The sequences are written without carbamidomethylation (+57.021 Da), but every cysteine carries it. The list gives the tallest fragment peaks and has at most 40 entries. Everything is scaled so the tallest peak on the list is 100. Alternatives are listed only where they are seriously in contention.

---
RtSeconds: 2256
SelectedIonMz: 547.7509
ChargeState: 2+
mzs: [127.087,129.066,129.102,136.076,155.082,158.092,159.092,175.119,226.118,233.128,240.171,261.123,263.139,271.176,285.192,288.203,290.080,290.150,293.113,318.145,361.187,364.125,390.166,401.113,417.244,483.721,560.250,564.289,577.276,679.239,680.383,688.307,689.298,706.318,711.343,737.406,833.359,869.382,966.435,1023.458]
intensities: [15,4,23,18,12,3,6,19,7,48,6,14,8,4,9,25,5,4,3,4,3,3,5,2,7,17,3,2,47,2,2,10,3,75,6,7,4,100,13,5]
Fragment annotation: 175.119 y1+ +R, 288.203 y2+ +I, 417.244 y3+ +E, 577.276 y4+ +C, 706.318 y5+ +E, 869.382 y6+ +Y, 966.435 y7+ +P, 483.721 y7++, 1023.458 y8+ +G, 129.066 b2+ +AG, 226.118 b3+ +P, 158.092 y1-NH3+, 271.176 y2-NH3+, 560.250 y4-NH3+, 688.307 y5-H2O+, 689.298 y5-NH3+, 127.087 GP-CO internal, 155.082 GP internal, 233.128 PY-CO internal, 261.123 PY internal, 290.080 EC internal, 293.113 YE internal, 318.145 GPY internal, 390.166 PYE internal, 679.239 PYECE internal, 136.076 immonium Y
Matches: {"AGPYECEIR": "99%"}
Precursor error: +0.9 ppm
Share of listed intensity explained: 85%
Precursor neutral mass: 1093.487 Da
Order not shown by the fragments: none

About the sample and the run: The origin of the sample is Homo sapiens. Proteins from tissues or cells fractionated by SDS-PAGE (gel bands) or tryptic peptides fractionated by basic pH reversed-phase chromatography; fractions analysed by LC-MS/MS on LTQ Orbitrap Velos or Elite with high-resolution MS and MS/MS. Experimental condition: clinical group: histologically normal; time: fetal; material: placenta; extract: basic reversed-phase peptide fractionation; method: basic reversed-phase fractionation, LTQ Orbitrap Elite; fraction: 02. Ions fragmented via HCD.